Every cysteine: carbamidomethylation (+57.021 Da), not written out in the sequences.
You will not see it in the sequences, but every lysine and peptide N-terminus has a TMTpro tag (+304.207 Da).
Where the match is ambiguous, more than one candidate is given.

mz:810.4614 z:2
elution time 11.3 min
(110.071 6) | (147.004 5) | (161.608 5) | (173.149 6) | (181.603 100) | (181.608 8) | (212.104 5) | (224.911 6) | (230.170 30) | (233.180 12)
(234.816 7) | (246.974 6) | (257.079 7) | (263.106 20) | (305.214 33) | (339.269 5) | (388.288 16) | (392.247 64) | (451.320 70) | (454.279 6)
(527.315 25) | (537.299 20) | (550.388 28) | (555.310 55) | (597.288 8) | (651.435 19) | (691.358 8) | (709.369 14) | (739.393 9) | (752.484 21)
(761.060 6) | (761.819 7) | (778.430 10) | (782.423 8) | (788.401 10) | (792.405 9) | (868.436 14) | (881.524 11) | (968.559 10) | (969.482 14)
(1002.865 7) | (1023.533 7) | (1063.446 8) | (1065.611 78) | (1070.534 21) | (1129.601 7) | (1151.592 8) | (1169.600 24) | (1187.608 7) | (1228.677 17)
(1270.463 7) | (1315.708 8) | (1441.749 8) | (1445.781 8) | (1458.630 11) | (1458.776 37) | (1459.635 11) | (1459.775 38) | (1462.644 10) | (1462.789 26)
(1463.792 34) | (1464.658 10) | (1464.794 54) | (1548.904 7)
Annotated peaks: y1 +K (451.320), y2 +V (550.388), y3 +T (651.435), y4 +T (752.484), y5 +E (881.524), y6 +S (968.559), y7 +P (1065.611), y8 +Y (1228.677), b1 +S (392.247), b2 +Y (555.310), b4 +PS (739.393), b5 +E (868.436), b6 +T (969.482), b7 +T (1070.534), b8 +V (1169.600), b2-H2O (537.299), b8-H2O (1151.592), a2 (527.315), cleaved tag (305.214)
Leading candidate: SYPSETTVK
Probability correct: 0.99
Formula: C60[13C]14H120N12[15N]4O23
Theoretical neutral mass: 1618.9063 Da
Precursor mass error: +1.2 ppm
Share of listed intensity explained: 46%
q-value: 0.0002
Source protein: Laminin subunit gamma-1 (Lamc1, P02468)
Position in protein: 612-620
Protein's organism: Mus musculus
Specificity: one end was not made by the enzyme

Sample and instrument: organism=Mus musculus. Sample details: multiplex: pooled TMTpro-16plex channels of mixed experimental conditions. The peptides result from digestion with trypsin. Instrument used: Orbitrap Eclipse. Fragmentation used: HCD.